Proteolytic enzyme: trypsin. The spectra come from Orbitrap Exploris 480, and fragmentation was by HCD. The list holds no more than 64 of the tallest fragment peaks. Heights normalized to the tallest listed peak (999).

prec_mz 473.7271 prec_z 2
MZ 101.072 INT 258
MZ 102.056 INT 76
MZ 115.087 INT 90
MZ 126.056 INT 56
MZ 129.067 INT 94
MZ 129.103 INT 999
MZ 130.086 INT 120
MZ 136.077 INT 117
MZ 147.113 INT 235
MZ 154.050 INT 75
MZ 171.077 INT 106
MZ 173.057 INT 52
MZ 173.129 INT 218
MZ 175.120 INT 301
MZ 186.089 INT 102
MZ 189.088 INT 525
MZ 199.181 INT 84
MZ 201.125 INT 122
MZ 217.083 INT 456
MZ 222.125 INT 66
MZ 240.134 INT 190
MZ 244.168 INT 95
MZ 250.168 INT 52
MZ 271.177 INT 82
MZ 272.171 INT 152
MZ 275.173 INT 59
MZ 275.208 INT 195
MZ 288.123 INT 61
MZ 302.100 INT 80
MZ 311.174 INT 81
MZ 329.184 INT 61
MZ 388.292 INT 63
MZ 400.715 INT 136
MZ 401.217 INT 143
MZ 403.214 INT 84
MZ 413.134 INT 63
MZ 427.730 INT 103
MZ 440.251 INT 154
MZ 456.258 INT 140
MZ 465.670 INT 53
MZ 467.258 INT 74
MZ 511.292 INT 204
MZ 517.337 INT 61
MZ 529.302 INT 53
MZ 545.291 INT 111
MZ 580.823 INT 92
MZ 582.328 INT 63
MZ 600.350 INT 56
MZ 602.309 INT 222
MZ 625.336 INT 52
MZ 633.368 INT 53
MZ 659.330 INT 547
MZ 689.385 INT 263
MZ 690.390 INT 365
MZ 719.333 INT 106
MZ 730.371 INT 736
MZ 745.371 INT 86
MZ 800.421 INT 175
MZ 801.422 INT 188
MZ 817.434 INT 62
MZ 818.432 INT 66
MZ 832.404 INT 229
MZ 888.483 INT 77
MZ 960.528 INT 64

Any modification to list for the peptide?
No modifications to list.

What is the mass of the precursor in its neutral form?
The m/z less the proton mass (1.00728), all multiplied by 2, is 945.440 Da.

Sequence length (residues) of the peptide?
Peptide length = 10 residues.

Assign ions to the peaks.
175.120 -> y1 | 272.171 -> y2 | 403.214 -> y3 | 545.291 -> y5 | 602.309 -> y6 | 659.330 -> y7 | 730.371 -> y8 | 217.083 -> b2 | 288.123 -> b3 | 189.088 -> a2 | 186.089 -> internal AGG | 102.056 -> immonium E

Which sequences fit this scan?
SEAGGAAMPR
P(correct): 99%
Close rivals: none found
Another precursor seems to contribute: EKSLAAQGDELKK (3+), giving 147.113 -> y1 | 275.208 -> y2 | 388.292 -> y3 | 517.337 -> y4 | 529.302 -> b5 | 689.385 -> y6 | 888.483 -> y8